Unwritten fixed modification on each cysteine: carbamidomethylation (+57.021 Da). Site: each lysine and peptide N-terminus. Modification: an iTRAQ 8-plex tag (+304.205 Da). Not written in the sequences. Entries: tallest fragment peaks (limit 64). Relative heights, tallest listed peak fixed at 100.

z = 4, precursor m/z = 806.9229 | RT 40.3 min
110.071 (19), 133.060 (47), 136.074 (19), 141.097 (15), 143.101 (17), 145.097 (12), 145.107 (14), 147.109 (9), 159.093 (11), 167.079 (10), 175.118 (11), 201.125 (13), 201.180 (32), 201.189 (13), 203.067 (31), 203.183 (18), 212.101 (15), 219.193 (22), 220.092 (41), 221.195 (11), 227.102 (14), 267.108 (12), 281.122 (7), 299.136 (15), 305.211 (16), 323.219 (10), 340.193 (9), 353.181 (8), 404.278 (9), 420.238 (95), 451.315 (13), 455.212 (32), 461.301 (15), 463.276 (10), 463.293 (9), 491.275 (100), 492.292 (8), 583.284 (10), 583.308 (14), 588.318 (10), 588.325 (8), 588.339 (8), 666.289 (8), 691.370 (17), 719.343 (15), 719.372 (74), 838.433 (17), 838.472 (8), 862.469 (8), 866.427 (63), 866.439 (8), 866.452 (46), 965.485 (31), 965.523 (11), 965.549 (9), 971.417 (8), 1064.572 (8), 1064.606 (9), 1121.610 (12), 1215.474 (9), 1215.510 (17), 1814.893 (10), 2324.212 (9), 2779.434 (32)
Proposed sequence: DAPMFVVGVNEHEYKPELDIISN
Conf.: 0.99
Chemical formula: C131[13C]14H226N34[15N]2O44S; Error: -1.9 ppm; Explained intensity: 50%; Cleavage: one end was not made by the enzyme
Interpreted peaks:
491.275  b2
420.238  b1
719.372  b4
133.060  y1
220.092  y2
2779.434  b19
455.212  int. PELD
203.067  y2-NH3
136.074  imm Y
110.071  imm H
691.370  a4
305.211  tag ion
227.102  int. PE
267.108  int. EH
1121.610  b8
965.523  b6
463.276  a2
1064.572  b7
588.325  b3
866.439  b5
862.469  int. HEYK

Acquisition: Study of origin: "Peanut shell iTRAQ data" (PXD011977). Source species: Arachis hypogaea. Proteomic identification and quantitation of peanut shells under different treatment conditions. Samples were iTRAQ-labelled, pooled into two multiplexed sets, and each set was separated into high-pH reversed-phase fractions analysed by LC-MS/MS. Sample conditions: run type: fraction series; material: shell; extract: high-pH reversed-phase peptide fraction; itraq channels: mixed treatment conditions. The peptides come from proteins digested with trypsin. The instrument in this experiment was TripleTOF 5600.